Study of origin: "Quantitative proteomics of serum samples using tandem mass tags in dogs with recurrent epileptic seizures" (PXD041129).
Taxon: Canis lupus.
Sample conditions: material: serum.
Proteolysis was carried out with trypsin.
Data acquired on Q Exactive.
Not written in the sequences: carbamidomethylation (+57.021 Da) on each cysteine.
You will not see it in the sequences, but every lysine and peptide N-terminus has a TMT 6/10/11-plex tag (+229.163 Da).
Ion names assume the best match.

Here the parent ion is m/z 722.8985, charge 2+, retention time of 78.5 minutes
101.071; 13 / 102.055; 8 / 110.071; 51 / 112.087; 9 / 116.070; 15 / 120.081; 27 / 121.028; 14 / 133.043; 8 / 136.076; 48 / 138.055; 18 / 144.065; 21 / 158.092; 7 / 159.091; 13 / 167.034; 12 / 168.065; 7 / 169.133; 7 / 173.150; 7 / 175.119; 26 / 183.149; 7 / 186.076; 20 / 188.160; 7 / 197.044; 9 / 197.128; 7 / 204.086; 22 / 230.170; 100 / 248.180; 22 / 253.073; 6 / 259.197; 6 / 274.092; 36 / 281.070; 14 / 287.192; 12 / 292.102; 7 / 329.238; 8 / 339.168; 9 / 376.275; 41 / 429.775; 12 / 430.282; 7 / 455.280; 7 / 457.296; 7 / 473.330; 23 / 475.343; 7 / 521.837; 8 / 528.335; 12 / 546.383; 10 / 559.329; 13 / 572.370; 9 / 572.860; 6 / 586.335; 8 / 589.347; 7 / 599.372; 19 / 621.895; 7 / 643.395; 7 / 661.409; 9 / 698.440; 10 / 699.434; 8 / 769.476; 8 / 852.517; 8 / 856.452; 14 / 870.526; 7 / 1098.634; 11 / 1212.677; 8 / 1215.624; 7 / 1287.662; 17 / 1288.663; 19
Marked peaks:
175.12,y1
589.35,y5
287.19,b1
455.28,b3
856.45,b6
158.09,y1-17
259.20,a1
101.07,imm(Q)
112.09,imm(R-17)
120.08,imm(F)
159.09,imm(W)
230.17,whole tag
Plausible peptides:
* GPAWSQPLFGR, probability 55%